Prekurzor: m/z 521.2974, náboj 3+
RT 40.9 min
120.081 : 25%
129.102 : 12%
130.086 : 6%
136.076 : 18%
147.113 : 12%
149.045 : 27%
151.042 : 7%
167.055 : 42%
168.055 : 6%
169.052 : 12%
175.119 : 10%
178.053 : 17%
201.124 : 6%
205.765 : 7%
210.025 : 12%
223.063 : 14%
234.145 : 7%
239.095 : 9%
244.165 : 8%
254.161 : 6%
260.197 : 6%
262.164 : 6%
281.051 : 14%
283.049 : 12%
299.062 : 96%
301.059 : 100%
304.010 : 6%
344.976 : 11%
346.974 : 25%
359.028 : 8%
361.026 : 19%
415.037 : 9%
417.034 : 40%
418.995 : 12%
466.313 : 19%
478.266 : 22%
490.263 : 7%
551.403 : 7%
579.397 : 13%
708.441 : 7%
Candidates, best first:
  IRPVIEQTFPFSK, 99%
Elemental formula: C74H116N18O19 | Error: +2.5 ppm | Cleavages seen: 6 of 12 | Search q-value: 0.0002 | Species: Homo sapiens | Measured neutral mass: 1560.870 Da | Residues whose order the peaks leave open: I1-V4, Q7-F9, P10-F11
Ion assignments: 120.081 [immonium F], 129.102 [y1-H2O], 130.086 [y1-NH3], 147.113 [y1], 175.119 [b3-H2O 2+], 234.145 [y2], 466.313 [b4], 478.266 [y4], 551.403 [a5], 579.397 [b5], 708.441 [b6]

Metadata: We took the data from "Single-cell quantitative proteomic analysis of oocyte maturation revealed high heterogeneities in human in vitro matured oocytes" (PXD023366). Sample from Homo sapiens. Recorded for this sample: material: oocyte (single cell); time: metaphase II; treatment: in vitro maturation. Cleavage enzyme: trypsin. These are HCD spectra acquired on Q Exactive HF.